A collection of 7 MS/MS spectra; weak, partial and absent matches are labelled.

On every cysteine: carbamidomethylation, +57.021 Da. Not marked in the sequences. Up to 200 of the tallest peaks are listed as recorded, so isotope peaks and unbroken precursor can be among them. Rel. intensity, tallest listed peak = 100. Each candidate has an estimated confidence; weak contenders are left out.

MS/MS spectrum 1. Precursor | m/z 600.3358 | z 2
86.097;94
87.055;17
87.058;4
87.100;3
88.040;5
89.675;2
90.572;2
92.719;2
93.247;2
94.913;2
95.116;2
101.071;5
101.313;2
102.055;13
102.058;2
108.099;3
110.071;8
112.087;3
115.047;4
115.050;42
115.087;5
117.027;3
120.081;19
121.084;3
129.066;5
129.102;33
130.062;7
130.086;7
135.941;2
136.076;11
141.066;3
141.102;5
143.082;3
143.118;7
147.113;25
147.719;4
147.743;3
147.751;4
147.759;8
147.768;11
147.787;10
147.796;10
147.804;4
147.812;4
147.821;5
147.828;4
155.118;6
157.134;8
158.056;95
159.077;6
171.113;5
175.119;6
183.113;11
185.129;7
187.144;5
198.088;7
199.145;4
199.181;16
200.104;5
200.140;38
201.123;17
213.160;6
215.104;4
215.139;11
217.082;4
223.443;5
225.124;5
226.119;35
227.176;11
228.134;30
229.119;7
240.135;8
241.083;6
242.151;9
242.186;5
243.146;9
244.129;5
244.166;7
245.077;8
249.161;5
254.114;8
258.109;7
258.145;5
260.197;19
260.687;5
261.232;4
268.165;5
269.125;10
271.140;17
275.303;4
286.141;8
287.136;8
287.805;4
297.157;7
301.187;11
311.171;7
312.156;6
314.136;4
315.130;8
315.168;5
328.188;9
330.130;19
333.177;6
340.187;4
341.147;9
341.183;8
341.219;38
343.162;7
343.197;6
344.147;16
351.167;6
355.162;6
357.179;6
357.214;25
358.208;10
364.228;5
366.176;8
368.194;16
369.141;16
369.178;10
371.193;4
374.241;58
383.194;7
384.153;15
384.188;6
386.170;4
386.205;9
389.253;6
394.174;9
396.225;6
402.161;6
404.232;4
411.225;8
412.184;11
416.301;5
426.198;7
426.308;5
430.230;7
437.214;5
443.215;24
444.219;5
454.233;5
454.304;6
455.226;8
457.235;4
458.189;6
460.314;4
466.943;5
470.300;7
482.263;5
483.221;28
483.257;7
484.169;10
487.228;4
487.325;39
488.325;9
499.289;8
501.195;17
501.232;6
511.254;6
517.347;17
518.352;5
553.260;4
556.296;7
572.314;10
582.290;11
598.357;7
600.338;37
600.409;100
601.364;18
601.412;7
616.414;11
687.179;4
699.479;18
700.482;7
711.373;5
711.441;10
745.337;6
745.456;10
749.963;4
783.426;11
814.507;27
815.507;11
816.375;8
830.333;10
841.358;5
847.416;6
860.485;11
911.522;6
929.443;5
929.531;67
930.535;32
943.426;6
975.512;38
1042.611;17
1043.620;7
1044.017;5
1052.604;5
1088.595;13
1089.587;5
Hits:
  [Acetyl]-N[Deamidated]IDDVIINLK (prob. 45%)
  [Acetyl]-NIDDVIINLK as its M+1 isotope (prob. 45%)
The 1 Da shift has two readings: isotope or deamidation.
Explained peaks, taking the likeliest candidate:
147.113,y1
260.197,y2
374.241,y3
487.325,y4
699.479,y6
814.507,y7
929.531,y8
1042.611,y9
129.102,y1-H2O
130.086,y1-NH3
242.186,y2-H2O
357.214,y3-NH3
470.300,y4-NH3
911.522,y8-H2O
600.338,precursor(2+)
328.188,int. DVI
330.130,int. DDV
341.219,int. IIN
344.147,int. IDD
443.215,int. IDDV
454.304,int. IINL
86.097,immonium L/I
87.055,immonium N
88.040,immonium D
87.100,immonium L/I 13C
444.219,int. IDDV 13C
488.325,y4 13C
700.482,y6 13C
815.507,y7 13C
930.535,y8 13C
1043.620,y9 13C

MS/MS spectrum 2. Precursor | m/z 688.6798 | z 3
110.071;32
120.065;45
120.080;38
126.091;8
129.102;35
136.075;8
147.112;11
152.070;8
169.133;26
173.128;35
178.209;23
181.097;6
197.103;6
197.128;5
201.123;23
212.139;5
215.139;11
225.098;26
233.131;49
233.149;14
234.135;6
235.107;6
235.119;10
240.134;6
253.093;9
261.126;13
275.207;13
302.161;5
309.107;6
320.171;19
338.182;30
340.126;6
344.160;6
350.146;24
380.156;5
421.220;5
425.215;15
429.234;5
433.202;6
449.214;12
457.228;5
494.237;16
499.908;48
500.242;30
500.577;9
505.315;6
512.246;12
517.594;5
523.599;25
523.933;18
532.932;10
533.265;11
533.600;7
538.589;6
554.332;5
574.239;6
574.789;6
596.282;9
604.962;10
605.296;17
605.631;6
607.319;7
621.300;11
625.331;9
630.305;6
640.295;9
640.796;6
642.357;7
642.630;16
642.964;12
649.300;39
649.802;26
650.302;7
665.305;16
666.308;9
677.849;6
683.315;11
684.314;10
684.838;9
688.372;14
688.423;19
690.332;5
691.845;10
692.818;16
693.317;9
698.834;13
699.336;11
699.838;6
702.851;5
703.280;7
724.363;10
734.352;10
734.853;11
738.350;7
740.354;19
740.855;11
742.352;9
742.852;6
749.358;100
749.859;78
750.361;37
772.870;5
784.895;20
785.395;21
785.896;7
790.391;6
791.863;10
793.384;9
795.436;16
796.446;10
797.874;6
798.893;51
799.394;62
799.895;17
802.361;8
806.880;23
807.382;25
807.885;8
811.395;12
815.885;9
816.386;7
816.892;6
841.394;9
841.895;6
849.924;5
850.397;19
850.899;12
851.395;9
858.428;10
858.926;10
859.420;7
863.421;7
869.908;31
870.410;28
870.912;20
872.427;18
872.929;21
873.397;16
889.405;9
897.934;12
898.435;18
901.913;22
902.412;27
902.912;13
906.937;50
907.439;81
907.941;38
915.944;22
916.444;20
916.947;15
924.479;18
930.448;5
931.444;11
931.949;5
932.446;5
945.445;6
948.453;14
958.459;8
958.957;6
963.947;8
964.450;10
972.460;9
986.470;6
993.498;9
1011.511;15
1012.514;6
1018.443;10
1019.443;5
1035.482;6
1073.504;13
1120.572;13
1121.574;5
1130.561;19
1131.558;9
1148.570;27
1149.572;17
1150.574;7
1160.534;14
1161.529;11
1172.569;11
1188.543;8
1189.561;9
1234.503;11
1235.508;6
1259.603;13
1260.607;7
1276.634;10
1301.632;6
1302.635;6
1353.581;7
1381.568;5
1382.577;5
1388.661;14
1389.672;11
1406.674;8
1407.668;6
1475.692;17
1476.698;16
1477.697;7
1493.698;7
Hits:
  ISHSSLK[Acetyl]ESHPHDVFSIT as its M+1 isotope (prob. 98%)
Explained peaks:
120.065,y1
233.149,y2
863.421,y15(2+)
201.123,b2
338.182,b3
425.215,b4
512.246,b5
625.331,b6
795.436,b7
924.479,b8
1011.511,b9
1148.570,b10
574.789,b10(2+)
691.845,b12(2+)
749.358,b13(2+)
798.893,b14(2+)
872.427,b15(2+)
915.944,b16(2+)
215.139,y2-H2O
811.395,y14-NH3(2+)
494.237,b5-H2O
607.319,b6-H2O
993.498,b9-H2O
1130.561,b10-H2O
740.354,b13-H2O(2+)
906.937,b16-H2O(2+)
173.128,a2
1120.572,a10
197.103,int. SH-CO
225.098,int. SH
235.107,int. FS
235.119,int. HP
253.093,int. HD
350.146,int. PHD
449.214,int. PHDV
596.282,int. PHDVF
683.315,int. PHDVFS
110.071,immonium H
120.080,immonium F
126.091,immonium K(ac)-NH3
684.314,int. PHDVFS 13C
740.855,b13-H2O(2+) 13C
749.859,b13(2+) 13C
750.361,b13(2+) 13C2
796.446,b7 13C
799.394,b14(2+) 13C
799.895,b14(2+) 13C2
872.929,b15(2+) 13C
907.439,b16-H2O(2+) 13C
907.941,b16-H2O(2+) 13C2
916.444,b16(2+) 13C
916.947,b16(2+) 13C2
1012.514,b9 13C
1121.574,a10 13C
1131.558,b10-H2O 13C
1149.572,b10 13C
1150.574,b10 13C2

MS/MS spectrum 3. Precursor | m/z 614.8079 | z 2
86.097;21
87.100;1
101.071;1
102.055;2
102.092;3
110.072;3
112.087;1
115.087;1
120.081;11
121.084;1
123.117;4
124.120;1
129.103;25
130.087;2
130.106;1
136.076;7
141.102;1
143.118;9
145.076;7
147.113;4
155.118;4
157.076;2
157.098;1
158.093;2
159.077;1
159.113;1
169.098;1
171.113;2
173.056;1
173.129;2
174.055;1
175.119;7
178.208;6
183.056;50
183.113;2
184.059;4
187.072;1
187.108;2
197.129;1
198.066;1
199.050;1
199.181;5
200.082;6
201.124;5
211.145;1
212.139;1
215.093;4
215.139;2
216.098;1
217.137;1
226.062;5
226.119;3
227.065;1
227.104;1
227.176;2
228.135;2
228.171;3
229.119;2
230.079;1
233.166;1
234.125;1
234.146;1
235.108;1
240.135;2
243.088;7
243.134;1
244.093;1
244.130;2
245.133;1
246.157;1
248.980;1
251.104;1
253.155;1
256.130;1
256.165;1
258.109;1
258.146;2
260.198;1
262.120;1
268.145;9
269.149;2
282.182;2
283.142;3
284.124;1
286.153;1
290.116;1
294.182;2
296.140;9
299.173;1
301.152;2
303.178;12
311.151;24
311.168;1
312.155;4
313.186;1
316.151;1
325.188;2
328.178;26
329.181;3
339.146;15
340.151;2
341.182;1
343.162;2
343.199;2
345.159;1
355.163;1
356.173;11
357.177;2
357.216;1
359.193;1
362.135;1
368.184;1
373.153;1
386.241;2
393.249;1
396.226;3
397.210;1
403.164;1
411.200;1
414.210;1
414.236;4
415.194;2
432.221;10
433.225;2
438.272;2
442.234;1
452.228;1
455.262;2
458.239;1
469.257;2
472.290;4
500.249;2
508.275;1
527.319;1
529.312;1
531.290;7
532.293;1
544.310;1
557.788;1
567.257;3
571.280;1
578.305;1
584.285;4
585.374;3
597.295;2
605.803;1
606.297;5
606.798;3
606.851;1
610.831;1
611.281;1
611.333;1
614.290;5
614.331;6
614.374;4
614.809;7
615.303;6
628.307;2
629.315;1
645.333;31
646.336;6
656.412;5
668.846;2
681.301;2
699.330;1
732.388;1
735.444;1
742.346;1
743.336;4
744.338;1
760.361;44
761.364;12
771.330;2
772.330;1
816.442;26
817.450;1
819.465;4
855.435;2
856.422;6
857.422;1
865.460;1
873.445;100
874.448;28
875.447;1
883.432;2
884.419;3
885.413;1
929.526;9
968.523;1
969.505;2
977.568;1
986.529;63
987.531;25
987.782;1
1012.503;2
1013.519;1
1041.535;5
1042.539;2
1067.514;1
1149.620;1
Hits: no reliable match

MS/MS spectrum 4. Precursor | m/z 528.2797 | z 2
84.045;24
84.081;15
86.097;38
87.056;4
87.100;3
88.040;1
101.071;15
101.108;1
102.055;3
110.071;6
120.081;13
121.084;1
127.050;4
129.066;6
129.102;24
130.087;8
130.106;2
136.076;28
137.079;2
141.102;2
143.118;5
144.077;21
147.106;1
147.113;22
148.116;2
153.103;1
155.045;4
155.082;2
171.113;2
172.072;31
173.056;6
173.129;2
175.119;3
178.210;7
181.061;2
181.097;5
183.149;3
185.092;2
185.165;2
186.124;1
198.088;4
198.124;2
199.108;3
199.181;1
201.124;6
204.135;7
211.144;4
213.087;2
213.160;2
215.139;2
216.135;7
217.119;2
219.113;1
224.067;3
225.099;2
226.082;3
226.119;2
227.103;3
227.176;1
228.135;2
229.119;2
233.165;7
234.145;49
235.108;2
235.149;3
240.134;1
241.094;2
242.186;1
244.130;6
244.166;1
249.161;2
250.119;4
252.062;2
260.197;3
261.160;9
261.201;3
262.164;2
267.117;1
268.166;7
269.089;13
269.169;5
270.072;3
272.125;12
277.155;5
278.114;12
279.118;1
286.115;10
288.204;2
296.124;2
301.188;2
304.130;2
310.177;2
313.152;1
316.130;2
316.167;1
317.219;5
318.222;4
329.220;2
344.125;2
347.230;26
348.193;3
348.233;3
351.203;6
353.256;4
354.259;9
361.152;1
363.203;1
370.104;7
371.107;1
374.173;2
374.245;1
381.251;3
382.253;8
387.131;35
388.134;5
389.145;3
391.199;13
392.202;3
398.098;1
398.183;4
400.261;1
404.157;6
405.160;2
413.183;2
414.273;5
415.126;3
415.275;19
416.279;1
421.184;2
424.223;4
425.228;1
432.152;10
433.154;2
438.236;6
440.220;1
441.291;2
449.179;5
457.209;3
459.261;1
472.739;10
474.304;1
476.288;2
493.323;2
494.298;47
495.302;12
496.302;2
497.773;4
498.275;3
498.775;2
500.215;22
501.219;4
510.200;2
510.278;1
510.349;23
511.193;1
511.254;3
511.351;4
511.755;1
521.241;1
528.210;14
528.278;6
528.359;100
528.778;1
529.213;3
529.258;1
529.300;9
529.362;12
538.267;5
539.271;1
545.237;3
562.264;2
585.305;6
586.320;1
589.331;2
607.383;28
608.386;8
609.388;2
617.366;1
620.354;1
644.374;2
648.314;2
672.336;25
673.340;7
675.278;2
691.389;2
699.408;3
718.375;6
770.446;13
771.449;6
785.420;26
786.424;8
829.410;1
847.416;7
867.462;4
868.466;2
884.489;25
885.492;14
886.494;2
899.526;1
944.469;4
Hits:
  [Acetyl]-Q[Deamidated]NYLFLSK (prob. 60%)
  [Acetyl]-QNYLFLSK as its M+1 isotope (prob. 20%)
  [Acetyl]-QN[Deamidated]YLFLSK (prob. 10%)
The 1 Da shift has two readings: isotope or deamidation.
Explained peaks, taking the likeliest candidate:
147.113,y1
234.145,y2
347.230,y3
494.298,y4
607.383,y5
770.446,y6
884.489,y7
129.102,y1-H2O
130.087,y1-NH3
216.135,y2-H2O
217.119,y2-NH3
329.220,y3-H2O
476.288,y4-H2O
867.462,y7-NH3
528.278,precursor(2+)
348.193,int. FLS
374.245,int. LFL
391.199,int. NYL
424.223,int. YLF
538.267,int. NYLF
84.081,immonium K-NH3
86.097,immonium L/I
87.056,immonium N
101.108,immonium K
120.081,immonium F
136.076,immonium Y
87.100,immonium L/I 13C
121.084,immonium F 13C
130.106,y1-H2O 13C
137.079,immonium Y 13C
148.116,y1 13C
235.149,y2 13C
348.233,y3 13C
392.202,int. NYL 13C
425.228,int. YLF 13C
495.302,y4 13C
496.302,y4 13C2
528.778,precursor(2+) 13C
539.271,int. NYLF 13C
608.386,y5 13C
609.388,y5 13C2
771.449,y6 13C
868.466,y7-NH3 13C
885.492,y7 13C
886.494,y7 13C2

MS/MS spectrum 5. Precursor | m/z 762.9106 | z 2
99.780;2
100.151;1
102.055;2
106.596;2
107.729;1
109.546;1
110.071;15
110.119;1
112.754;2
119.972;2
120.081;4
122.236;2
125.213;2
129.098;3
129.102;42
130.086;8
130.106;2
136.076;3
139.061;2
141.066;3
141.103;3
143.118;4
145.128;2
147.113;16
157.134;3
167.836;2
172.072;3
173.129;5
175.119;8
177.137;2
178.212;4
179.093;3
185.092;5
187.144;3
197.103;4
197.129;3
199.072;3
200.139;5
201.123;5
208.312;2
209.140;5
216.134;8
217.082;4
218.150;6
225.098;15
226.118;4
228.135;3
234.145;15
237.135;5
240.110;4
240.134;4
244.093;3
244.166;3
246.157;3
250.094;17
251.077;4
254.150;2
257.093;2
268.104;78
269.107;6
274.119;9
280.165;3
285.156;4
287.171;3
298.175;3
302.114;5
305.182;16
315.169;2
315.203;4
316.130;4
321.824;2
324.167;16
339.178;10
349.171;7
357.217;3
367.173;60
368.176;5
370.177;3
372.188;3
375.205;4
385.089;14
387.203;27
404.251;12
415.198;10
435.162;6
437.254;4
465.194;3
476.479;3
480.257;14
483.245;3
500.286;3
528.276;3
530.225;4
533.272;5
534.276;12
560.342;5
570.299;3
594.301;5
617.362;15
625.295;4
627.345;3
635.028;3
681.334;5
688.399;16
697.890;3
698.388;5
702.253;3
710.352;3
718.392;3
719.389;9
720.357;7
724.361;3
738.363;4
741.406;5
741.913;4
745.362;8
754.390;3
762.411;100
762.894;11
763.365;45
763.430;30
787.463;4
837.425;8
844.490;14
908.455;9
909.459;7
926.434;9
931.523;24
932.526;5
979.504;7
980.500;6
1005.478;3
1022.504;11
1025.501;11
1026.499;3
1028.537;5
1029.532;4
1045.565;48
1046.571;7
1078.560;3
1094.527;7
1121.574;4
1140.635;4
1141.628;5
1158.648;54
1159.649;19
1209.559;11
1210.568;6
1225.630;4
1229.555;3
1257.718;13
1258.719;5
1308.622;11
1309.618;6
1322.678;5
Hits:
  [Acetyl]-SHVINSGVAGGVVSAK as its M+1 isotope (prob. 98%)
Explained peaks:
147.113,y1
218.150,y2
305.182,y3
404.251,y4
560.342,y6
617.362,y7
688.399,y8
787.463,y9
844.490,y10
931.523,y11
1045.565,y12
1158.648,y13
1257.718,y14
697.890,y15(2+)
129.102,y1-H2O
130.086,y1-NH3
200.139,y2-H2O
201.123,y2-NH3
287.171,y3-H2O
1028.537,y12-NH3
1140.635,y13-H2O
1141.628,y13-NH3
102.055,a1
762.411,precursor(2+)
228.135,int. GVA
285.156,int. GVAG
315.169,int. INS
357.217,int. VVSA
372.188,int. INSG
110.071,immonium H
130.106,y1-H2O 13C
698.388,y15(2+) 13C
932.526,y11 13C
1029.532,y12-NH3 13C
1046.571,y12 13C
1159.649,y13 13C
1258.719,y14 13C

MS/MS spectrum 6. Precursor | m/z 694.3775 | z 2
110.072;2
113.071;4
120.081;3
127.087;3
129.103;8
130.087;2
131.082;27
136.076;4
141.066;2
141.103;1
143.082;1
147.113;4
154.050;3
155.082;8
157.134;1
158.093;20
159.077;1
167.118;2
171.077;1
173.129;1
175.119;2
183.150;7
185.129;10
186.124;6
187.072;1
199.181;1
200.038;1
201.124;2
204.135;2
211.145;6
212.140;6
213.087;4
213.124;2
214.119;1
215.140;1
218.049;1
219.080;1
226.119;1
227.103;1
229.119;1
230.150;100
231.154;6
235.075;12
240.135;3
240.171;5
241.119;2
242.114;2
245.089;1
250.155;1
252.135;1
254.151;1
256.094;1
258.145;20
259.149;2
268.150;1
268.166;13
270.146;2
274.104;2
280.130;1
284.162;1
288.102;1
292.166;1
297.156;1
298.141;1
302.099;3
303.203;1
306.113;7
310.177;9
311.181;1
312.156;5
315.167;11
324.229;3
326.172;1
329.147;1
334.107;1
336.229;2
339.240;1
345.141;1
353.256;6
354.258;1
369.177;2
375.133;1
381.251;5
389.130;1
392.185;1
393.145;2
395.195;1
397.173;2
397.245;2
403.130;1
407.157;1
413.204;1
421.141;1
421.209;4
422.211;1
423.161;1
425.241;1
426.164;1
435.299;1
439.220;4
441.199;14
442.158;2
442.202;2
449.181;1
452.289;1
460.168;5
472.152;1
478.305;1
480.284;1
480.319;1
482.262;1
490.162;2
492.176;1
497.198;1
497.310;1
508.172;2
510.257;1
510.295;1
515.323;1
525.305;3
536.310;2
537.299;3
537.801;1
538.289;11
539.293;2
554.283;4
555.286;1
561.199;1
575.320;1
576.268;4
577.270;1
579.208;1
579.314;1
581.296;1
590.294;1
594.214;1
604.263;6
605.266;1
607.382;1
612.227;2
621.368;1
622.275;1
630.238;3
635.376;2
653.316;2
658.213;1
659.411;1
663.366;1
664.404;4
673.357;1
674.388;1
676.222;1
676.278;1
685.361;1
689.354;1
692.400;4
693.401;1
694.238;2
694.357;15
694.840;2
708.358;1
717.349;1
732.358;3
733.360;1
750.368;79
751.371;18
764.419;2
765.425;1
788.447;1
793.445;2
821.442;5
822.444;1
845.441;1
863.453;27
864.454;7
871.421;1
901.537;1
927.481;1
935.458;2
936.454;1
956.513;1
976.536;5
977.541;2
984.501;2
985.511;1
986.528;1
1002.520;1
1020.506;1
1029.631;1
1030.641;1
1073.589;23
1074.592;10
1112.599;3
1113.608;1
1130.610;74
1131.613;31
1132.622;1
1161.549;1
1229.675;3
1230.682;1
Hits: none found

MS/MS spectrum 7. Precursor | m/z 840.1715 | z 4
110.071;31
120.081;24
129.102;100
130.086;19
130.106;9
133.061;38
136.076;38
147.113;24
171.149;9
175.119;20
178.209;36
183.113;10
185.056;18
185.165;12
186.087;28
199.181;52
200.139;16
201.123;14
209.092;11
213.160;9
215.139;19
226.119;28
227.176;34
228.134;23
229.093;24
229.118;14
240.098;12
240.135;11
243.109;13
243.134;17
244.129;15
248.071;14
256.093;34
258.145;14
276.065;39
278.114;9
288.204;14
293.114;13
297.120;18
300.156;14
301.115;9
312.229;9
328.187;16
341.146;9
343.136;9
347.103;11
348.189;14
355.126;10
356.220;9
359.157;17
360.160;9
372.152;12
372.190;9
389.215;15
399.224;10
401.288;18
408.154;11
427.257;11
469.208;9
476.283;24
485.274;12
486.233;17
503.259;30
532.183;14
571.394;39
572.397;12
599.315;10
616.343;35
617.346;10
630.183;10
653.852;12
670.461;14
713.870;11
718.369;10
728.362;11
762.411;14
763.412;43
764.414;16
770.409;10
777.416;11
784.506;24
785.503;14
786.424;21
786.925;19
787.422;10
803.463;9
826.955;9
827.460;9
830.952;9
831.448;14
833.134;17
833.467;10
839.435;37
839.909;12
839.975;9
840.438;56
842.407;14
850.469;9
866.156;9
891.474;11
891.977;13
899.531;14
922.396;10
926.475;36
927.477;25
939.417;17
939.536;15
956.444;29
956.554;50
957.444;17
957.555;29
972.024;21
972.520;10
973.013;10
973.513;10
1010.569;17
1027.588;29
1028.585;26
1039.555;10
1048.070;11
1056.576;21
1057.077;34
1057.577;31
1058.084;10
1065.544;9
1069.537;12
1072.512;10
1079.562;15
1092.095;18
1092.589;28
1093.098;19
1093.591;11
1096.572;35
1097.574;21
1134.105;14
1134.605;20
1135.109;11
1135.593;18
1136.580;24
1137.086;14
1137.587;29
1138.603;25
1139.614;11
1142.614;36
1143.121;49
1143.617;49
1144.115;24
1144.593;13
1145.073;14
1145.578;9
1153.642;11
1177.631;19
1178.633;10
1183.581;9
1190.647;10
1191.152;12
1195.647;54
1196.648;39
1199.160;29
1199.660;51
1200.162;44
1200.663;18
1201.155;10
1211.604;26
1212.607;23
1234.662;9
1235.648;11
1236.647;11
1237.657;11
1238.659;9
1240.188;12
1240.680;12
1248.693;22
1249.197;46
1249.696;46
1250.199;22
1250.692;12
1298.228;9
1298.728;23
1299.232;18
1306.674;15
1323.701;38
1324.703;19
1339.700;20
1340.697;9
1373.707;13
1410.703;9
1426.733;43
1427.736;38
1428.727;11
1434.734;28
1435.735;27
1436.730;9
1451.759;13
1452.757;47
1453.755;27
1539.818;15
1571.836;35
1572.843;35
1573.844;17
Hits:
  LNKENENNINNN[Deamidated]YEIISKDGLYFLNNQK as its M+1 isotope (prob. 45%)
  LNKENENNIN[Deamidated]NNYEIISKDGLYFLNNQK as its M+1 isotope (prob. 35%)
  another sequence or form (prob. 20%)
Explained peaks, taking the likeliest candidate:
147.113,y1
389.215,y3
503.259,y4
616.343,y5
763.412,y6
926.475,y7
1039.555,y8
1096.572,y9
1211.604,y10
1339.700,y11
1426.733,y12
713.870,y12(2+)
1539.818,y13
770.409,y13(2+)
826.955,y14(2+)
891.474,y15(2+)
228.134,b2
485.274,b4
599.315,b5
728.362,b6
842.407,b7
956.444,b8
1069.537,b9
1183.581,b10
129.102,y1-H2O
130.086,y1-NH3
258.145,y2-NH3
372.190,y3-NH3
486.233,y4-NH3
1079.562,y9-NH3
939.417,b8-NH3
200.139,a2
839.909,precursor(4+)
356.220,int. EII
120.081,immonium F
136.076,immonium Y
130.106,y1-H2O 13C
617.346,y5 13C
764.414,y6 13C
827.460,y14(2+) 13C
891.977,y15(2+) 13C
927.477,y7 13C
957.444,b8 13C
1097.574,y9 13C
1212.607,y10 13C
1340.697,y11 13C
1427.736,y12 13C
1428.727,y12 13C2

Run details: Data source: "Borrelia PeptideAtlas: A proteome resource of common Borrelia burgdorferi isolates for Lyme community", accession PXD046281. Sample organism: Borreliella burgdorferi.